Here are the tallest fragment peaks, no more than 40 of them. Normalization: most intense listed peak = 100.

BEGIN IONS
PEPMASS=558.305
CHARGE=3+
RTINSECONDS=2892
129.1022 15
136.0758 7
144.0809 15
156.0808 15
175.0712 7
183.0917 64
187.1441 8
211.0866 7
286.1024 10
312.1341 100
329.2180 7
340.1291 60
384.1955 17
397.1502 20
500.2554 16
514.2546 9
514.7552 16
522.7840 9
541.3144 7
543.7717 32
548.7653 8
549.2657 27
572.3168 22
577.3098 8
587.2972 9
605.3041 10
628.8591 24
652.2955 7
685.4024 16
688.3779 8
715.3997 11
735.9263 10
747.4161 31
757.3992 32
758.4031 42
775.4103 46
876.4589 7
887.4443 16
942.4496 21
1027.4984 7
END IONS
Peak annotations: 715.3997 [y5]; 522.7840 [y8++ +ETV]; 572.3168 [y9++ +V]; 628.8591 [y10++ +L]; 685.4024 [y11++ +L]; 735.9263 [y12++ +T]; 286.1024 [b3-H2O]; 175.0712 [a2]
Best candidate: DSTLLVETVKQFHR, 99%
Formula: C74H121N21O23
Bonds covered: 6 of 13
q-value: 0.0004
Organism: Escherichia coli
Observed mass: 1671.893 Da

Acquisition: The sample comes from Escherichia coli. Recorded for this sample: run type: fraction series; strain: K12; material: cells; treatment: photo-leucine labelling and in-cell UV crosslinking; dose: 0.75 mM photo-leucine; time: 22 h growth; medium: M9 minimal medium with 0.2% glucose; extract: membrane fraction, crosslinked peptides enriched by SCX and SEC; fraction: SCX20_SEC10. Cleavage enzyme: trypsin. Measured on Orbitrap Fusion Lumos.